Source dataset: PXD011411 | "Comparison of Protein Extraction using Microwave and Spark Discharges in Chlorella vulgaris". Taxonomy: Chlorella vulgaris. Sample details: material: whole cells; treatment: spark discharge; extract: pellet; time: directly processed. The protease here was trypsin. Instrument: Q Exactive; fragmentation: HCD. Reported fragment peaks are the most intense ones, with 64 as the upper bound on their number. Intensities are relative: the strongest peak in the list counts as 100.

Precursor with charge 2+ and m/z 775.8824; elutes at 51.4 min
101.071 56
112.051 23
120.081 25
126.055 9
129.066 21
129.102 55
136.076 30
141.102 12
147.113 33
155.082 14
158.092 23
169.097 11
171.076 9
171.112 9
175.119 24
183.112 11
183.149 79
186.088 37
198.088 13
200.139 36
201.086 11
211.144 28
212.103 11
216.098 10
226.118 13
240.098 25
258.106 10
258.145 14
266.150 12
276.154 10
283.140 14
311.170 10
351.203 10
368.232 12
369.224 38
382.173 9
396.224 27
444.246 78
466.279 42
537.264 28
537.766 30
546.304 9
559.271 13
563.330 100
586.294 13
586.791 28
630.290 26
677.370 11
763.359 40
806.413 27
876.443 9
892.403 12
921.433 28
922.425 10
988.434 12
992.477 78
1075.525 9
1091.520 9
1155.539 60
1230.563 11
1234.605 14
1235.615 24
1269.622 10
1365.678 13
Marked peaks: y5 (563.33), int(PL-CO) (183.15), y9 (992.48), y10 (1155.54), a1 (101.07), y4 (466.28), y3 (369.22), b2 (186.09), Imm-Y (136.08), y8 (921.43), int(PL) (211.14), b4 (396.22), y7 (806.41), y1 (175.12), a2 (158.09), b1 (129.07), b3 (283.14), int(GP) (155.08), y12 (1365.68), b9 (988.43), a4 (368.23), y6 (677.37), int(NP) (212.10), y5-NH3 (546.30)
Best hit: [Carbamidomethyl]-AGPLYADENPPPPR
How sure: highly likely
Calculated mass: 1549.7525 Da | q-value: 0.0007 | Source protein: Uncharacterized protein (D9Q98_001262, A0A9D4TZU2) | Precursor neutral mass: 1549.750 Da